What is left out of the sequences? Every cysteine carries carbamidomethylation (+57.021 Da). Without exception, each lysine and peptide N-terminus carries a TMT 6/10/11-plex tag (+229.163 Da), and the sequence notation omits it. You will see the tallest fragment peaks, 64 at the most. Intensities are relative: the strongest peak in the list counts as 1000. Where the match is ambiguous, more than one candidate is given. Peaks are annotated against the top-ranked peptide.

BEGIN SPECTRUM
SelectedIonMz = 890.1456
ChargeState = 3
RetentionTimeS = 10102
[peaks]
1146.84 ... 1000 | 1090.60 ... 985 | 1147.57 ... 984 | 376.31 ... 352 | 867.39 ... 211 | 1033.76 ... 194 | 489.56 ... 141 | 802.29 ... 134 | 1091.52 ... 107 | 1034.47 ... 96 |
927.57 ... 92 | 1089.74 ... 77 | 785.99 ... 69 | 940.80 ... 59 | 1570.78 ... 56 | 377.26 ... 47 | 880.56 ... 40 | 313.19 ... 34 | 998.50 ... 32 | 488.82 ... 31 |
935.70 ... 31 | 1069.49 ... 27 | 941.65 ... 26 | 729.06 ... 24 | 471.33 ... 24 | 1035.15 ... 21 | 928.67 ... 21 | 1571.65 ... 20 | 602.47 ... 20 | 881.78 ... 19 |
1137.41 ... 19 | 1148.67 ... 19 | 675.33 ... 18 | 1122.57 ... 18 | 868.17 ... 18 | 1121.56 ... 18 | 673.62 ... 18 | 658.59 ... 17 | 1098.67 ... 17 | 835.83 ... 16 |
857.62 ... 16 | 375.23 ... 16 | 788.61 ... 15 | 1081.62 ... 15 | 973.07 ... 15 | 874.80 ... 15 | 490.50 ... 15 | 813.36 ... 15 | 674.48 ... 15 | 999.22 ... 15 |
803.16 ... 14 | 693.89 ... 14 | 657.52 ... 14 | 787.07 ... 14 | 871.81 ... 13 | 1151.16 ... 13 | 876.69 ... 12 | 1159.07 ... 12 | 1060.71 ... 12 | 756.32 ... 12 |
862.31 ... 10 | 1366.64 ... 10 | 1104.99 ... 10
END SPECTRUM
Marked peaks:
- 376.31: y1
- 377.26: y1 M+1
- 471.33: y2-18
- 489.56: y2
- 490.50: y2 M+1
- 785.99: b12^2+
- 867.39: b13^2+
- 927.57: b6
- 928.67: b6 M+1
- 935.70: y6
- 998.50: b15^2+
- 1033.76: b16^2+
- 1089.74: y17-18^2+
- 1090.60: b17^2+
- 1146.84: b18^2+
- 1570.78: b12
- 1571.65: b12 M+1
Putative IDs:
  DQPEDIPQYAALYFDALLK, 0.90
Mods: only the fixed ones
Elemental formula: C119[13C]8H192N24[15N]2O36
Calculated monoisotopic mass: 2667.4202 Da
Precursor mass error: -1.9 ppm
Intensity explained: 62%
Species: Sparus aurata
Order not shown by the fragments: D1-I6, P7-L12, F14-D15

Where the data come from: In terms of species, the sample is from Sparus aurata. The peptides result from digestion with trypsin. Fragmentation by CID. Expect fragment mass errors of up to 0.5 m/z.